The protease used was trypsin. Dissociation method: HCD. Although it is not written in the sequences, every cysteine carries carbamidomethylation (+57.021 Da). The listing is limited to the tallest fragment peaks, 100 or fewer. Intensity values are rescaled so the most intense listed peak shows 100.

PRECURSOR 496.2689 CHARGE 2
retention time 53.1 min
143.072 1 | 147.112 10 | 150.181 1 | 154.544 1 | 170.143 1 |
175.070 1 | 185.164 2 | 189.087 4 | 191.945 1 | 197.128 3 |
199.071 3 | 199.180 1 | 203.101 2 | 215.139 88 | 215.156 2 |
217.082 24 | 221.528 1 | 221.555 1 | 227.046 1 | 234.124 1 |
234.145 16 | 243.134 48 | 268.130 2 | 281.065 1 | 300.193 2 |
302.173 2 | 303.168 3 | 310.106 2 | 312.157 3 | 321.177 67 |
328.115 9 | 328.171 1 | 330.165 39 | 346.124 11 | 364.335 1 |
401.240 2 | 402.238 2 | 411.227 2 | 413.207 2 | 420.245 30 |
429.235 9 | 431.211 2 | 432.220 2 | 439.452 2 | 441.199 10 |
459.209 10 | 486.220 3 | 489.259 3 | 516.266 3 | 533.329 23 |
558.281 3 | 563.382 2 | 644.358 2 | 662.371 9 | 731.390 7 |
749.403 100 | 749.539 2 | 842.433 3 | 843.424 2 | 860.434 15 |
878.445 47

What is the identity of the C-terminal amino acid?
Lysine (K)

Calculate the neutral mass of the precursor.
990.523 Da, found by subtracting 1.00728 from the m/z and multiplying the difference by 2.

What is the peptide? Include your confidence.
1. IESELVSSK, probability 0.99

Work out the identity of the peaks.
[(147.112, "y1"), (175.070, "internal SS"), (189.087, "internal ES-CO"), (199.071, "internal ES-H2O"), (215.139, "a2"), (217.082, "internal ES"), (234.145, "y2"), (243.134, "b2"), (300.193, "internal LVS"), (302.173, "a3"), (303.168, "y3-H2O"), (312.157, "b3-H2O"), (321.177, "y3"), (328.115, "internal ESE-H2O"), (330.165, "b3"), (346.124, "internal ESE"), (402.238, "y4-H2O"), (420.245, "y4"), (429.235, "internal SELV"), (431.211, "y8-NH3++"), (441.199, "b4-H2O"), (459.209, "b4"), (533.329, "y5"), (644.358, "y6-H2O"), (662.371, "y6"), (731.390, "y7-H2O"), (749.403, "y7"), (860.434, "y8-H2O"), (878.445, "y8")]